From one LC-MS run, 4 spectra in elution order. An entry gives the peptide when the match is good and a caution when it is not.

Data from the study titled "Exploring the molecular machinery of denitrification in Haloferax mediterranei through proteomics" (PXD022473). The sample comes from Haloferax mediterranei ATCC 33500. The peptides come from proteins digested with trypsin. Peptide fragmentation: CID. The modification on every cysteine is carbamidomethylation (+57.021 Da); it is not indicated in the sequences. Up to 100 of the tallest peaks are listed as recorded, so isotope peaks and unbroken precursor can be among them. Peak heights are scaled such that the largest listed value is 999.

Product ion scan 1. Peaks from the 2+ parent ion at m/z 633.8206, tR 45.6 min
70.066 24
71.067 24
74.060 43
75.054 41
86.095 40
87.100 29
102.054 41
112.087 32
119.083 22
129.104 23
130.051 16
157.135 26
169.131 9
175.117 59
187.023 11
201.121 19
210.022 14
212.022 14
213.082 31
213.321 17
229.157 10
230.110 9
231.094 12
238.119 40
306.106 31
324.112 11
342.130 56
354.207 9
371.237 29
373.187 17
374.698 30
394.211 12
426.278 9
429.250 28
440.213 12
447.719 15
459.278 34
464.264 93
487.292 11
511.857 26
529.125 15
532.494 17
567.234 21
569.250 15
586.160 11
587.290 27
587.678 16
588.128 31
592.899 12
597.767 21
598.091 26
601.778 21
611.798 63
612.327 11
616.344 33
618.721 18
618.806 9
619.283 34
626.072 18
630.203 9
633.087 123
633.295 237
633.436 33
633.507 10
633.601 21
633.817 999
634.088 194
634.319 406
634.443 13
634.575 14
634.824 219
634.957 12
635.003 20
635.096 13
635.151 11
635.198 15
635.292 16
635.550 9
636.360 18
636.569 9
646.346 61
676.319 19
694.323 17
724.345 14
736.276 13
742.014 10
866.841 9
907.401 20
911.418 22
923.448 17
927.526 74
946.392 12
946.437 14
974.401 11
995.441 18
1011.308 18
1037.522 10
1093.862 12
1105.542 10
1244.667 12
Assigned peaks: nothing assigned
Top hit: no peptide assigned
Observed mass: 1265.627 Da

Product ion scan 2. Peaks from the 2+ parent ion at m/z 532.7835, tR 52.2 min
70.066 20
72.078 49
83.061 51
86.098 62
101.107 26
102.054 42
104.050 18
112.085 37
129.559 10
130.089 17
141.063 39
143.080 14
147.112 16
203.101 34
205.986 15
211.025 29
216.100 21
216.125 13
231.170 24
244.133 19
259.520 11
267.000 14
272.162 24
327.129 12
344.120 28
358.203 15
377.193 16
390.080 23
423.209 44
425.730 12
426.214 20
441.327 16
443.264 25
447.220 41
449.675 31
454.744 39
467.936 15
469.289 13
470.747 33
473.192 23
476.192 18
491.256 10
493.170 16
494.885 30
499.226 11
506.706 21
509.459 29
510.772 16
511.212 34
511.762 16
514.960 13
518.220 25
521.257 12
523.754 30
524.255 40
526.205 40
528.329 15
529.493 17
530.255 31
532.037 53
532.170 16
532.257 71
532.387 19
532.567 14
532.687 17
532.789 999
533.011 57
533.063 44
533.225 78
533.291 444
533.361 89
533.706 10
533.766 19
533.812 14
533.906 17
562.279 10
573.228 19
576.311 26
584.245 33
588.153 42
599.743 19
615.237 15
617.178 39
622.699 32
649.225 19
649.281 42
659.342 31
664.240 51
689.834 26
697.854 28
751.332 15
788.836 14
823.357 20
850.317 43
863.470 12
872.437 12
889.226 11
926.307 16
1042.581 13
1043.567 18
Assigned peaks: nothing assigned
Top hit: unassigned
Observed mass: 1063.552 Da

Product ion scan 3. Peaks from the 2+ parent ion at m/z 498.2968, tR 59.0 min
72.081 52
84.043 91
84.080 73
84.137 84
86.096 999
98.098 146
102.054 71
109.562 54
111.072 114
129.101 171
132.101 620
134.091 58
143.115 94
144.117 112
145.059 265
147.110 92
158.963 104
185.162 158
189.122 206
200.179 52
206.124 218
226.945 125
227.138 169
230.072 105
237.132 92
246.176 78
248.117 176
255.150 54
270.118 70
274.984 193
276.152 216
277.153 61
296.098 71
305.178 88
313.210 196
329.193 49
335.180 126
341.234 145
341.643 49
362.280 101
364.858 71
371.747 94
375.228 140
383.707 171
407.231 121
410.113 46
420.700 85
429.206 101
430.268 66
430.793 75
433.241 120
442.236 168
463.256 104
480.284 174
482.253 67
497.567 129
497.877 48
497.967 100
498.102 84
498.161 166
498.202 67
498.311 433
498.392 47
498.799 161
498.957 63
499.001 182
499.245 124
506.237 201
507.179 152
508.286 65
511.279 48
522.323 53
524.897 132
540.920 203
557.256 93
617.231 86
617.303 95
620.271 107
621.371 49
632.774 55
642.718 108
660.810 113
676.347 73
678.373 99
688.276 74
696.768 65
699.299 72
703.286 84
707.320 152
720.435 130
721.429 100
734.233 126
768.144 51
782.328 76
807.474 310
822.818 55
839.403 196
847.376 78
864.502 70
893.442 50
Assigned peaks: 132.101 is y1, 189.122 is y2, 276.152 is y3, 375.228 is y4, 407.231 is b4, 508.286 is b5, 621.371 is b6, 720.435 is b7, 807.474 is b8, 864.502 is b9, 185.162 is a2, 72.081 is immonium V, 86.096 is immonium L/I, 277.153 is y3 isotope
Top hit: IVHGTLVSGL
Match probability: 95%
Calculated mass: 994.5811 Da | Observed mass: 994.579 Da

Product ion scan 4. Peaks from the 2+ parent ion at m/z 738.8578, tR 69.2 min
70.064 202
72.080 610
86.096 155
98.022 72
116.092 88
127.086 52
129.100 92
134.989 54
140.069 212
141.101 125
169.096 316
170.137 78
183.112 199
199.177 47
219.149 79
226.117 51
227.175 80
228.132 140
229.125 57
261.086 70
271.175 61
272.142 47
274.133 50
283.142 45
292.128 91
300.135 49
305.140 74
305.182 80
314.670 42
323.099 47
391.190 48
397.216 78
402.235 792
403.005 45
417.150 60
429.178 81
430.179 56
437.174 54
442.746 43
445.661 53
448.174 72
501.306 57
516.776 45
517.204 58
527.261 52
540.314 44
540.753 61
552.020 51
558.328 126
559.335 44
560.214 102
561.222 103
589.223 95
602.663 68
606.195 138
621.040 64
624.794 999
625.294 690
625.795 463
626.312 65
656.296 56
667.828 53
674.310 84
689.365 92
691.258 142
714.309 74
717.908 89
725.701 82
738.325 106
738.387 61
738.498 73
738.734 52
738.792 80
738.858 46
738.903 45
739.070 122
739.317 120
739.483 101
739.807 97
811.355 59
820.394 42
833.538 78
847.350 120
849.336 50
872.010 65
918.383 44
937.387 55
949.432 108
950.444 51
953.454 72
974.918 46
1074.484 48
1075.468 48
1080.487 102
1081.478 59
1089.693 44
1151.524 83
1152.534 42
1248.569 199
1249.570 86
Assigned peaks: 305.182 is y3, 402.235 is y4, 501.306 is y5, 558.328 is y6, 689.365 is y7, 820.394 is y8, 949.432 is y9, 1080.487 is y10, 540.753 is y10++, 1151.524 is y11, 1248.569 is y12, 624.794 is y12++, 228.132 is b3, 527.261 is b6, 656.296 is b7, 918.383 is b9, 1074.484 is b11, 540.314 is y6-H2O, 141.101 is int PA-CO, 169.096 is int PA, 300.135 is int PAM, 429.178 is int PAME, 691.258 is int PAMEMM, 70.064 is immonium P, 72.080 is immonium V, 559.335 is y6 isotope, 625.294 is y12++ isotope, 625.795 is y12++ 2nd isotope, 1152.534 is y11 isotope, 1249.570 is y12 isotope
Top hit: GAVPAMEMMGVPTGK at M+1
Match probability: 99%
Calculated mass: 1474.6982 Da | Observed mass: 1475.701 Da (M+1 peak)